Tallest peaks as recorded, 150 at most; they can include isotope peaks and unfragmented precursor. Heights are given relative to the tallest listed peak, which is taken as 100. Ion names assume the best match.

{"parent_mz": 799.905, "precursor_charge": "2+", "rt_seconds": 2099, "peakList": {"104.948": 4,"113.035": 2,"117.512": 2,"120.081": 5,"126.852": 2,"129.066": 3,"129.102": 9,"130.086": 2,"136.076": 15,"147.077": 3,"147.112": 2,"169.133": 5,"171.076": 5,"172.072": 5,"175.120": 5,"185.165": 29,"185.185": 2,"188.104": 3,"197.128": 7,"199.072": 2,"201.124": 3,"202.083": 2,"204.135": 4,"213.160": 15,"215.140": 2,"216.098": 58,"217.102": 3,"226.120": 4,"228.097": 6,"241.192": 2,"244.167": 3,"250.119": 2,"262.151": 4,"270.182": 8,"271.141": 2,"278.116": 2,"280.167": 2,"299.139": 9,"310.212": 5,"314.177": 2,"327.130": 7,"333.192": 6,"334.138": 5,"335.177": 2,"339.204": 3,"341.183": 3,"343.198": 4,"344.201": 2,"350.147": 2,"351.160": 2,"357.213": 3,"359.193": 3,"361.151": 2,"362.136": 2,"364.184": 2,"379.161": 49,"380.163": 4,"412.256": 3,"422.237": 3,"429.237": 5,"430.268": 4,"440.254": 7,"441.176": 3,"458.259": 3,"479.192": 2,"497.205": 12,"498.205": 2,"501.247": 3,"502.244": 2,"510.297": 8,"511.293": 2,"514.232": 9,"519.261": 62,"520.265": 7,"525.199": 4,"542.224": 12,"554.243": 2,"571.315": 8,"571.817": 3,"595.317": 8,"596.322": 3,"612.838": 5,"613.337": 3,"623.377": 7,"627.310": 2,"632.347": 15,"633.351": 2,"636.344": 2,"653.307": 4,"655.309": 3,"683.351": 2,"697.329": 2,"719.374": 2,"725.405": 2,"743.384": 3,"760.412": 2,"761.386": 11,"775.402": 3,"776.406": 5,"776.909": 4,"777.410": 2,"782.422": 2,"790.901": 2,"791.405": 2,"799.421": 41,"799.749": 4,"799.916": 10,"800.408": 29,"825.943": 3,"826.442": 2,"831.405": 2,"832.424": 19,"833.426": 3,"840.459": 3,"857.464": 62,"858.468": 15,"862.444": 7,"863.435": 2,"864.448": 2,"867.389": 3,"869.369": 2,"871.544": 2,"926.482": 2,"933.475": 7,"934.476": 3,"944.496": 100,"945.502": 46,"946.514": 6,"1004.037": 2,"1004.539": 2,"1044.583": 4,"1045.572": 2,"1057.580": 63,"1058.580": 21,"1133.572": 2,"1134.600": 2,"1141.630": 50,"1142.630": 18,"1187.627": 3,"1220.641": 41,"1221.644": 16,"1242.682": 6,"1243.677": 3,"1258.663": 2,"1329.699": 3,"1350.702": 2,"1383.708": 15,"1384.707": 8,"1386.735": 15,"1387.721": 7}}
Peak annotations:
136.076  imm(Y)
175.120  y1+
188.104  a2+
199.072  b2-NH3+
201.124  int(IS)
216.098  b2+
217.102  b2+ iso1
226.120  int(PQ)
250.119  int(NY-CO)
262.151  y2+
278.116  int(NY)
333.192  y3+
339.204  int(PQI)
361.151  b3-H2O+
362.136  b3-NH3+
364.184  int(YIS)
379.161  b3+
380.163  b3+ iso1
429.237  y7++
441.176  int(NYY)
514.232  a4+
525.199  b4-NH3+
542.224  b4+
596.322  int(PQIWA)
627.310  a5+
632.347  y5+
633.351  y5+ iso1
655.309  b5+
683.351  y11-H2O++
743.384  y6-NH3+
760.412  y6+
790.901  precursor-H2O++
791.405  precursor-H2O++ iso1
857.464  y7+
858.468  y7+ iso1
926.482  y8-H2O+
944.496  y8+
945.502  y8+ iso1
1057.580  y9+
1058.580  y9+ iso1
1220.641  y10+
1221.644  y10+ iso1
1383.708  y11+
1384.707  y11+ iso1
First choice: TNYYISPQIWASR
Confidence: high, 99%
Close rivals: n/a
Molecular formula: C74H107N19O21
Calculated mass: 1597.7889 Da
Protein's organism: Cellulophaga lytica
Order not fixed by the main ion series: T1-N2, I9-W10
Looks chimeric with: LVGSTPVLAEIPSMGK [z=2] - y1+ 147.112, y2+ 204.135, b2+ 213.160, b3+ 270.182, y3+ 335.177, b4+ 357.213, b5+ 458.259, y5+ 519.261, y7+ 761.386, y8+ 832.424, y10+ 1044.583, y11+ 1141.630, y12+ 1242.682, y14+ 1386.735

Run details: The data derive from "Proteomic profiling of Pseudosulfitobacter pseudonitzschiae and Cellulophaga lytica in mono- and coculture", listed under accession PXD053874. Organisms in this study: Cellulophaga lytica and Pseudosulfitobacter pseudonitzschiae. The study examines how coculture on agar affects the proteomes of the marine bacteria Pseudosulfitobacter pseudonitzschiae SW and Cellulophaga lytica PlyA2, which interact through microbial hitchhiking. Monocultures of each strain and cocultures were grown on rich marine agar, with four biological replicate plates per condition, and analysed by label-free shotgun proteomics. Sample details: material: cells from agar colonies; medium: RMAR agar (1.2% agar). Digestion was done with trypsin. Tandem mass spectra were obtained on Orbitrap Exploris 480 by means of HCD fragmentation.